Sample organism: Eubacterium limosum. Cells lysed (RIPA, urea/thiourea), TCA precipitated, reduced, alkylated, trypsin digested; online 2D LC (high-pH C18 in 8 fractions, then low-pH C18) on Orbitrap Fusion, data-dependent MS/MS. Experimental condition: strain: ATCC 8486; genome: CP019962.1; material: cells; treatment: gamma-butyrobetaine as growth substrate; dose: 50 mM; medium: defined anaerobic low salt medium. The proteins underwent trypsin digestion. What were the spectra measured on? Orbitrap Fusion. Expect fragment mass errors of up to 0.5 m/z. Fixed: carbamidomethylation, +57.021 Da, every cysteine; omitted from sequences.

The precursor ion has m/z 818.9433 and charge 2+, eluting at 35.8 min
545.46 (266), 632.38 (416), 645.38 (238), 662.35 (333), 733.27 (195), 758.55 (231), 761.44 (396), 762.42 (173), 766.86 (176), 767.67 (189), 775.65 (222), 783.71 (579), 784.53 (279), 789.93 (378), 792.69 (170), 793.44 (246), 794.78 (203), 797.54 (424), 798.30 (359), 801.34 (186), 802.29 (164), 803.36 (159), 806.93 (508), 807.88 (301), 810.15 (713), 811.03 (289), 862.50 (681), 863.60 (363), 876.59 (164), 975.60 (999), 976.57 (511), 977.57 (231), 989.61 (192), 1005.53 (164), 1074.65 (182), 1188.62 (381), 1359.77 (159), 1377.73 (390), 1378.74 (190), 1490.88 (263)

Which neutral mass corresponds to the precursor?
1635.872 Da, which is the difference m/z − 1.00728 multiplied by 2.

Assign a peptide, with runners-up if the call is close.
STLFNVLTESDAVIK
Assignment confidence: confident, 99%

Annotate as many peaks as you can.
975.60 y9, 810.15 parent-H2O++, 862.50 y8, 976.57 y9 isotope, 632.38 y6, 761.44 y7, 1377.73 b13, 1188.62 y11, 863.60 y8 isotope, 662.35 b6, 545.46 y5, 1490.88 b14, 645.38 b6-NH3, 775.65 y14++, 1378.74 b13 isotope, 1074.65 y10, 762.42 y7 isotope, 876.59 b8, 1005.53 b9, 1359.77 b13-H2O

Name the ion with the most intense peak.
The m/z 975.60 peak is y9, meaning the last 9 residues (LTESDAVIK), charge 1+.